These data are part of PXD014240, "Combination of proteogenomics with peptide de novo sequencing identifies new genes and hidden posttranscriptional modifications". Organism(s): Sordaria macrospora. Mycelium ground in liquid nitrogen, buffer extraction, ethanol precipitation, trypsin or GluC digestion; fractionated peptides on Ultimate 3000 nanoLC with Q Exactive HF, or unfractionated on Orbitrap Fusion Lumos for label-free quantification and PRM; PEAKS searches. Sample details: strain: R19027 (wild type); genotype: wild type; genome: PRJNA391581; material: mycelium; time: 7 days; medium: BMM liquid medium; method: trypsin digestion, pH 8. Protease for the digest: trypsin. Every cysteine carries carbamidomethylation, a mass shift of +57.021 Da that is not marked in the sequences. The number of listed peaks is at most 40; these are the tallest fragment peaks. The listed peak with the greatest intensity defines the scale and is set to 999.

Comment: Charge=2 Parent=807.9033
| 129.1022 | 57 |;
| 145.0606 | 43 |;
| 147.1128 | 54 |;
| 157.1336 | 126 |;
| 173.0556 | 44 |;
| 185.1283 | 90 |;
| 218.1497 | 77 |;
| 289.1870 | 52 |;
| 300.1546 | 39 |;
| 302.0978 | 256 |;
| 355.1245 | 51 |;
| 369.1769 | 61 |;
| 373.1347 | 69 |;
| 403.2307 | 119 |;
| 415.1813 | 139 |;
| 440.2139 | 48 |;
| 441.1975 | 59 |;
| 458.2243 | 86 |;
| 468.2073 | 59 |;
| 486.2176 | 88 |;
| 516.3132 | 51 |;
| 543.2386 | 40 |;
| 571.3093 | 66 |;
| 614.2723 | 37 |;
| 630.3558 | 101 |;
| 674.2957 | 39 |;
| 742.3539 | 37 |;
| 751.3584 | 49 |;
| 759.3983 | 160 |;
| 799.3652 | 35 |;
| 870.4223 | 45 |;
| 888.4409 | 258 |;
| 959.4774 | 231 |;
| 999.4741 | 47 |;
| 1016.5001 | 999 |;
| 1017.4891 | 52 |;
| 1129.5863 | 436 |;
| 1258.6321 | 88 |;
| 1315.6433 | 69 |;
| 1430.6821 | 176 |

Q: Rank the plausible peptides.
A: LAN[Deamidated]GELGAEENLNAAK, 0.99

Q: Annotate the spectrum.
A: {"y1-H2O": 129.1022, "internal N[Deamidated]G-CO": 145.0606, "y1": 147.1128, "a2": 157.1336, "internal N[Deamidated]G": 173.0556, "b2": 185.1283, "y2": 218.1497, "y3": 289.1870, "b3": 300.1546, "internal N[Deamidated]GE": 302.0978, "internal EEN-H2O": 355.1245, "internal EEN": 373.1347, "y4": 403.2307, "internal N[Deamidated]GEL": 415.1813, "a5": 458.2243, "b5-H2O": 468.2073, "b5": 486.2176, "y5": 516.3132, "y6": 630.3558, "y15-H2O++": 742.3539, "y15++": 751.3584, "y7": 759.3983, "y8-H2O": 870.4223, "y8": 888.4409, "y9": 959.4774, "y10-NH3": 999.4741, "y10": 1016.5001, "y11": 1129.5863, "y12": 1258.6321, "y13": 1315.6433, "y14": 1430.6821}

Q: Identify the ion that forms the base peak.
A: m/z 1016.5001, ion y10, the last 10 residues (GAEENLNAAK), charge 1+.

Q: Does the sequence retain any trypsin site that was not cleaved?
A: Missed cleavages: none.

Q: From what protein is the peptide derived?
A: Filamentation protein (SMACR_00146, A0A8S8ZG80), residues 466 to 481.